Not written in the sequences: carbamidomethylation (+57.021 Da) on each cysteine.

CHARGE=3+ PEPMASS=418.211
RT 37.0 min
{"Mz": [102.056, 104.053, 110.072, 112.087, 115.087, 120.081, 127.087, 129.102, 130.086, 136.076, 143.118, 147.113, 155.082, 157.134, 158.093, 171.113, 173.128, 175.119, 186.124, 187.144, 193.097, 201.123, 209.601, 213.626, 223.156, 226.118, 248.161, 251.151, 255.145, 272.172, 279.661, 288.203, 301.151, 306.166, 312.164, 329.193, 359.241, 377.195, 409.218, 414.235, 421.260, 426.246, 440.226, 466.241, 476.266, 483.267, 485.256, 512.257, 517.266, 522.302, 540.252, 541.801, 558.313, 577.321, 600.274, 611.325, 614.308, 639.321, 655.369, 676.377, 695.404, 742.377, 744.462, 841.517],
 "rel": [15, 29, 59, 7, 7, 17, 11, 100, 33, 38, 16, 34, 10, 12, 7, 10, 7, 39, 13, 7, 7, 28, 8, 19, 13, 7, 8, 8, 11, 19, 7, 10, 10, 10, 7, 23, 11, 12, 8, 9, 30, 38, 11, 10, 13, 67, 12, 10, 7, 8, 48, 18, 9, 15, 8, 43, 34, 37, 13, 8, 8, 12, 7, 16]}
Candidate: GRDGPGVMGPGPR - 99%
Chemical formula: C51H85N19O16S
Share of listed intensity explained: 38%
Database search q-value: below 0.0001
Neutral mass: 1251.611 Da
Interpreted peaks: [(104.05, "imm. M"), (112.09, "imm. R-NH3"), (158.09, "y1-NH3"), (175.12, "y1"), (213.63, "y4^2"), (255.15, "y2-NH3"), (272.17, "y2"), (312.16, "y3-NH3"), (329.19, "y3"), (409.22, "y4-NH3"), (426.25, "y4"), (466.24, "y5-NH3"), (483.27, "y5"), (512.26, "a6"), (540.25, "b6"), (611.33, "a7"), (614.31, "y6"), (639.32, "b7")]
Likely interfering peptide: GKDIPNKELLK (3+, m/z 418.92): y1 147.11, b2 186.12, b3 301.15, b4 414.24, y6 744.46, y7 841.52

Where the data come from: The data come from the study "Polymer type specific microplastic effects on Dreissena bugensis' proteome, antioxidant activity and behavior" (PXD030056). Taxon: Dreissena rostriformis bugensis. Cleavage enzyme: trypsin. Data were collected on Q Exactive HF-X.